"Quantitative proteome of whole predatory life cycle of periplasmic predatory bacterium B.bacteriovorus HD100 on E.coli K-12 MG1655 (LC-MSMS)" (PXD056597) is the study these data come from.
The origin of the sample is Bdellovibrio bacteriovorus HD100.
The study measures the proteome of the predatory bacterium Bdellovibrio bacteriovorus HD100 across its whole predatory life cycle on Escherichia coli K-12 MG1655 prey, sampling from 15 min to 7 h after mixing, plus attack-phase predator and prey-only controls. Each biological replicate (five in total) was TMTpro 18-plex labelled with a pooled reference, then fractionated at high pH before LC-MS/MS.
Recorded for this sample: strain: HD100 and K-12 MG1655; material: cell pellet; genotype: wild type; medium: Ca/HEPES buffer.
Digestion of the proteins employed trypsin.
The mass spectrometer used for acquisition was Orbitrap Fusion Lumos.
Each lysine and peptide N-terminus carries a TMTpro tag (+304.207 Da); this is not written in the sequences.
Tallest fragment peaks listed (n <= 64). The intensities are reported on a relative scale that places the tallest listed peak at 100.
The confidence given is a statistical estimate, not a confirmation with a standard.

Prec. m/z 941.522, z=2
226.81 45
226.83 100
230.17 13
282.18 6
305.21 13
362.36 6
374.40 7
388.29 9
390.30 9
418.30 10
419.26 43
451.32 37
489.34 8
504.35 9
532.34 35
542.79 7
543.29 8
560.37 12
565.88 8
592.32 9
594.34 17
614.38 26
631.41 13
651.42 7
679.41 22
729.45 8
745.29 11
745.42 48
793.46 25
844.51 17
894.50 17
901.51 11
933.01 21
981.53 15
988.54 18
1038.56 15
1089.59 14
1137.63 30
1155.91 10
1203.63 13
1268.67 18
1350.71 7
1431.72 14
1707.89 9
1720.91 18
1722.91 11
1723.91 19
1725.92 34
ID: NLFNTSGVMYK
How sure: 0.99
Modifications: only the fixed ones
Molecular formula: C73[13C]14H138N16[15N]4O23S
Bond coverage: 10 of 10
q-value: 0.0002
Species: Bdellovibrio bacteriovorus
Neutral mass: 1881.029 Da
Identified fragments:
745.42,y(3)
419.26,b(1)
451.32,y(1)
532.34,b(2)
1137.63,b(8)
614.38,y(2)
793.46,b(4)
679.41,b(3)
933.01,precursor-NH3(2+)
1268.67,b(9)
988.54,y(6)
894.50,b(5)
1038.56,b(7)
981.53,b(6)
1431.72,b(10)
1089.59,y(7)
305.21,tag ion
1203.63,y(8)
901.51,y(5)
504.35,a(2)
1350.71,y(9)
651.42,a(3)